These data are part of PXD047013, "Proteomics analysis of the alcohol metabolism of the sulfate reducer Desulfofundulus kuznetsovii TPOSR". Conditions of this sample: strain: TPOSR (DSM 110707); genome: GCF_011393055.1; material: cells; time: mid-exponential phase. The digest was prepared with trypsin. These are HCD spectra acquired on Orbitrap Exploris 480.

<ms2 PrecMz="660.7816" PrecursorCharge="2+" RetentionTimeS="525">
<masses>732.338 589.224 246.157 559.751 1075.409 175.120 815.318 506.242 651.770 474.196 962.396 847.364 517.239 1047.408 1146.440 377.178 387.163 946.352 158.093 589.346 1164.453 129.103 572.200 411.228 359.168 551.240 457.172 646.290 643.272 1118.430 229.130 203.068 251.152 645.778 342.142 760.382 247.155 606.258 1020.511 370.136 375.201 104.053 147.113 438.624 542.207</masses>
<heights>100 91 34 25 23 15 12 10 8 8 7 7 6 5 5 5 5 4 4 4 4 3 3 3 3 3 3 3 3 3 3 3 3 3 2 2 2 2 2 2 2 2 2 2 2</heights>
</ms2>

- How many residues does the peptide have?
  Number of residues: 11.

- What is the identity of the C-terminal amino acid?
  Arginine [R].

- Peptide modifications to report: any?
  No.

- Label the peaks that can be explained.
  175.120 = y1 +R; 246.157 = y2 +A; 375.201 = y3 +E; 506.242 = y4 +M; 732.338 = y6 +PE; 847.364 = y7 +D; 962.396 = y8 +D; 559.751 = y9(2+) +R; 203.068 = b2 +SD; 359.168 = b3 +R; 474.196 = b4 +D; 589.224 = b5 +D; 815.318 = b7 +PE; 946.352 = b8 +M; 1075.409 = b9 +E; 1146.440 = b10 +A; 158.093 = y1-NH3; 229.130 = y2-NH3; 551.240 = y9-NH3(2+); 342.142 = b3-NH3; 457.172 = b4-NH3; 572.200 = b5-NH3; 1047.408 = a9; 651.770 = precursor-H2O(2+); 387.163 = int(DRD); 104.053 = imm. M

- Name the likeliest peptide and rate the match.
  SDRDDPEMEAR [99%]

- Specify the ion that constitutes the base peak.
  The ion at m/z 732.338 is y6, corresponding to the last 6 residues (PEMEAR), charge 1+.

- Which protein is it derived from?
  Phosphomethylpyrimidine synthase (bzaB, A0A6N7IVW3, Desulfofundulus thermobenzoicus), residues 71 to 81 (other genes whose proteins hold it: 1).

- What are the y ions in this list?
  y1, y2, y3, y4, y6, y7, y8 and y9.